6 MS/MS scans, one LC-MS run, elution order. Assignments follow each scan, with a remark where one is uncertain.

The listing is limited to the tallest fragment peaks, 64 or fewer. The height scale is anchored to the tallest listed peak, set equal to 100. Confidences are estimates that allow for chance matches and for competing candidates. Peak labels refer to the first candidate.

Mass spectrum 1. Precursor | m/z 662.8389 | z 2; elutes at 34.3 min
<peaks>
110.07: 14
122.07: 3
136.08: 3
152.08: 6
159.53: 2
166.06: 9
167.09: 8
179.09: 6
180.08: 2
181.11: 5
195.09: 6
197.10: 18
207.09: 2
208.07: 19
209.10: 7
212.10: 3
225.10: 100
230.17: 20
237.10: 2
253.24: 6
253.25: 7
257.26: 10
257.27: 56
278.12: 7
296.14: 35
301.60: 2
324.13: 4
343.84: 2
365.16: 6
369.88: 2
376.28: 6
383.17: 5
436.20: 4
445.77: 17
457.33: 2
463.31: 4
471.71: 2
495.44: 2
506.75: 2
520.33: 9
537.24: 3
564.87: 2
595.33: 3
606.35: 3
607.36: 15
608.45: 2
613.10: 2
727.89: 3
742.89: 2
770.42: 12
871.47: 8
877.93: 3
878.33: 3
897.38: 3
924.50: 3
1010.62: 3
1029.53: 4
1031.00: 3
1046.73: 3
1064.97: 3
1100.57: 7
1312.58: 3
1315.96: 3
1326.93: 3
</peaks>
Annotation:
  110.07 Imm-H
  136.08 Imm-Y
  181.11 internal HA-28
  197.10 a2
  207.09 b2-18
  209.10 internal HA
  225.10 b2
  230.17 intact tag
  296.14 b3
  365.16 b4-18
  376.28 y1
  383.17 b4
  436.20 b5-18
  463.31 y2
  520.33 y3
  537.24 b6-18
  607.36 y4
  770.42 y5
  871.47 y6
  924.50 y7-18
  1029.53 y8
  1100.57 y9
Top candidate: SHASATYSGSK(+229.16) [near certain, 99%]

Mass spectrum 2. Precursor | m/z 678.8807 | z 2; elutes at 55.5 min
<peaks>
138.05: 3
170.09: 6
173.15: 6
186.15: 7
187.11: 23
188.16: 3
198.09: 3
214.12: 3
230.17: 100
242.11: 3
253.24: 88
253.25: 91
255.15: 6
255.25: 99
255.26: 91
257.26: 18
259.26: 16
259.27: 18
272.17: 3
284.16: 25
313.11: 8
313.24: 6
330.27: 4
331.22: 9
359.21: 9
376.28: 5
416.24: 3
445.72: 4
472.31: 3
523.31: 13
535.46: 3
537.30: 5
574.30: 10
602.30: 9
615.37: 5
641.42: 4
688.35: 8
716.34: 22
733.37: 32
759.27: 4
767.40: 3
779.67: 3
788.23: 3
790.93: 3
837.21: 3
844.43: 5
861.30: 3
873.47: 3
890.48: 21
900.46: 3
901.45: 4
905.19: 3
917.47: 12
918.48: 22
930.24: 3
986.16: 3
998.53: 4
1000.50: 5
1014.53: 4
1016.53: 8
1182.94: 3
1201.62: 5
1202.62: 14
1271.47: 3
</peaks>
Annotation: no assignments
Top candidate: unidentified

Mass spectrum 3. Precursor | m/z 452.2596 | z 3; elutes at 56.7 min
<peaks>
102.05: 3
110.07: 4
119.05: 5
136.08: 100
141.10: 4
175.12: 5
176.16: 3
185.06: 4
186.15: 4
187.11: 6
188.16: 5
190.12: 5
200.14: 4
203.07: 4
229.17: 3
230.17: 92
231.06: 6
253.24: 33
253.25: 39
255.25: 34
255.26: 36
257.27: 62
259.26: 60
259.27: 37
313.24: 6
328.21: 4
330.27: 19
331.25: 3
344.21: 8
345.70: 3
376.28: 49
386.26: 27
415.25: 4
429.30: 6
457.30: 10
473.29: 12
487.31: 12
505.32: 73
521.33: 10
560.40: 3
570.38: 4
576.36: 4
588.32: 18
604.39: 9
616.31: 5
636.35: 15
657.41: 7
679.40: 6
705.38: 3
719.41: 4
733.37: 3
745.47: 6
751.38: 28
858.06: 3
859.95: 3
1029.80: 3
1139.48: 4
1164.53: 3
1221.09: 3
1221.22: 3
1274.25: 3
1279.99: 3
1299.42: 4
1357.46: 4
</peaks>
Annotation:
  102.05 Imm-E
  136.08 Imm-Y
  230.17 intact tag
  376.28 y1
  487.31 y2-18
  505.32 y2
  521.33 b2
  588.32 internal K(+229.16)DD
  604.39 y3
  636.35 b3
  719.41 y4
  733.37 b4-18
  751.38 b4
Top candidate: YK(+229.16)DDVEK(+229.16) [near certain, 99%]

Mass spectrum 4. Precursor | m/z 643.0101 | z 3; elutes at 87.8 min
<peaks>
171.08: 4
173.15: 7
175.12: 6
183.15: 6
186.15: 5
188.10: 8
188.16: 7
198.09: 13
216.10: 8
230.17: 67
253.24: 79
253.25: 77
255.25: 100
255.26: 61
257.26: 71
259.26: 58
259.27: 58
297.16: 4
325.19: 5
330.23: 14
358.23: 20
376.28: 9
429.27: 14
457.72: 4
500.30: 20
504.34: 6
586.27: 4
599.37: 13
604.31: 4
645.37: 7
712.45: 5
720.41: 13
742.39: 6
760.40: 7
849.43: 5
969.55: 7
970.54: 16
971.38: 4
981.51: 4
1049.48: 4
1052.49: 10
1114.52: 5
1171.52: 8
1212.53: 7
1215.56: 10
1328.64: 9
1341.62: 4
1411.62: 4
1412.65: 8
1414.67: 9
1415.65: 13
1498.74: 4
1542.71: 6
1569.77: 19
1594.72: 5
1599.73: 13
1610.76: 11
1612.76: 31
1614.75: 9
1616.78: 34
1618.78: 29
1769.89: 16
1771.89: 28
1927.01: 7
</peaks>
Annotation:
  230.17 intact tag
  330.23 a1
  358.23 b1
  376.28 y1
  429.27 b2
  457.72 y7^2+
  500.30 b3
  504.34 y3
  599.37 b4
  712.45 b5
  720.41 y5
  1114.52 y9
  1215.56 y10
  1328.64 y11
  1498.74 y13
  1569.77 y14
  1927.01 precursor
Top candidate: (+229.16)-QAAVITAEGDSEGAK(+229.16) with a sodium ion in place of a proton (+21.982 Da) (unlocalised) [toss-up, 40%]

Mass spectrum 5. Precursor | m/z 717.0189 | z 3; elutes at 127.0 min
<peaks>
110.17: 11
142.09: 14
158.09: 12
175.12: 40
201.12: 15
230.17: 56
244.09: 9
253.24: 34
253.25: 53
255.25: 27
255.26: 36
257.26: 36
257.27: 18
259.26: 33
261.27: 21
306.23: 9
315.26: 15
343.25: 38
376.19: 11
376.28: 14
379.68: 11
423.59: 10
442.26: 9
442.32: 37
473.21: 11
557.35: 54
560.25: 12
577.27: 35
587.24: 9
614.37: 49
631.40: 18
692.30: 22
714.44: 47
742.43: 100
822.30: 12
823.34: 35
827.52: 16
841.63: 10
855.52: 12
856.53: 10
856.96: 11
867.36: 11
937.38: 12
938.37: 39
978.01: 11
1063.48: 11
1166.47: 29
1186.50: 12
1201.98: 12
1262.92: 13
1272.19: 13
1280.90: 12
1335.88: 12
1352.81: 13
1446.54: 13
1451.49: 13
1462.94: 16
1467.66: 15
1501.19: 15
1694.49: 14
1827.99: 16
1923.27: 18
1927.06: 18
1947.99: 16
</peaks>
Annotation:
  158.09 y1-17
  175.12 y1
  230.17 intact tag
  315.26 a1
  343.25 b1
  376.19 y3
  442.32 b2
  473.21 y4-17
  557.35 b3
  560.25 y5-17
  577.27 y5
  614.37 b4
  692.30 y6
  714.44 a5
  742.43 b5
  823.34 y7
  827.52 a6
  855.52 b6
  938.37 y8
  1166.47 y10
Top candidate: (+229.16)-IVN(+0.98)GQLQDIDMN(+0.98)SNSNR [near certain, 99%]

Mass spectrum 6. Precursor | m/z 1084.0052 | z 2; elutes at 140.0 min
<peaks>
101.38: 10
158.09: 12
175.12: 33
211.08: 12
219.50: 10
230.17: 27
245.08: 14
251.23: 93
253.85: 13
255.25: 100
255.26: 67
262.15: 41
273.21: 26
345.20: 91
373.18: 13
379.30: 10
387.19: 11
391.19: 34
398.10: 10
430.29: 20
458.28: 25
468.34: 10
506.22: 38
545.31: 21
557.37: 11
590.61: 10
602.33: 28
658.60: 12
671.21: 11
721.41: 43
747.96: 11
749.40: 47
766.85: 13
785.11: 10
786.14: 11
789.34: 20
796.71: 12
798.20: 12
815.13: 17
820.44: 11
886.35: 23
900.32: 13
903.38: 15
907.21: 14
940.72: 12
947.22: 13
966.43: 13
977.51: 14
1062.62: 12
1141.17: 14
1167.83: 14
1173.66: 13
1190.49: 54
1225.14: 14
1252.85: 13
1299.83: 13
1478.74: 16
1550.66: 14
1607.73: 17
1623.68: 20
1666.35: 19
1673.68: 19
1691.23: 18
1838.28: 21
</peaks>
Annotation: no assignments
Top candidate: unassigned

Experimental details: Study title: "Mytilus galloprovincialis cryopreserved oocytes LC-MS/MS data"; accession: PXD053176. Sample source (organism): Mytilus galloprovincialis. The digestion used trypsin. Acquisition was done on LTQ Orbitrap Elite.